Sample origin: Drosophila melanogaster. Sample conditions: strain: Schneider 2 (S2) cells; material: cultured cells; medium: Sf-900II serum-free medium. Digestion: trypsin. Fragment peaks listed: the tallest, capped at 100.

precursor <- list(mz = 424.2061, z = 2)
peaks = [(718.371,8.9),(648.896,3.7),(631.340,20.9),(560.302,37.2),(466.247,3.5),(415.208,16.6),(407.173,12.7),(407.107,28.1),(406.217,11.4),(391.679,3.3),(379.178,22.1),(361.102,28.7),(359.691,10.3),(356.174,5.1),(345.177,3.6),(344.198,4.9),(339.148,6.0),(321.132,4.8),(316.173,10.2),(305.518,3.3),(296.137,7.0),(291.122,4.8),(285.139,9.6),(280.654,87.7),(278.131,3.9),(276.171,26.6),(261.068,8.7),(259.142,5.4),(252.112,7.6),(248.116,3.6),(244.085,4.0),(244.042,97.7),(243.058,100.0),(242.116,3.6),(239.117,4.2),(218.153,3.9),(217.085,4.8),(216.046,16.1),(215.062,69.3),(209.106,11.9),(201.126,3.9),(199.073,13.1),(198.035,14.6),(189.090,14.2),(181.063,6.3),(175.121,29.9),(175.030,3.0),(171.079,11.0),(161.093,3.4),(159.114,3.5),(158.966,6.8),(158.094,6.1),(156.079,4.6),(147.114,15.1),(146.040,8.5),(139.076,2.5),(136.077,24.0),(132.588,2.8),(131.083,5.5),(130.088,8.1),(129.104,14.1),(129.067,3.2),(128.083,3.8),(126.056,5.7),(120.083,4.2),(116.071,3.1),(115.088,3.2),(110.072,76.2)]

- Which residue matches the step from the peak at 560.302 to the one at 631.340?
  The peaks are 71.038 apart, matching alanine (A) with residue mass 71.037.

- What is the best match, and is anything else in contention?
  ESAHFTR, probability 95%

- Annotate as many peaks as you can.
  y4^2+: 280.654
immonium H: 110.072
y4: 560.302
y1: 175.121
y2: 276.171
y5: 631.340
precursor-H2O^2+: 415.208
a2: 189.090
b2-H2O: 199.073
b4-H2O: 407.173
y3-NH3: 406.217
y6^2+: 359.691
y5^2+: 316.173
y6: 718.371
int. SAH: 296.137
y1-NH3: 158.094
y2-NH3: 259.142
int. AHF: 356.174
b2: 217.085
immonium F: 120.083
int. SAH-H2O: 278.131

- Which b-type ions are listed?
  b2.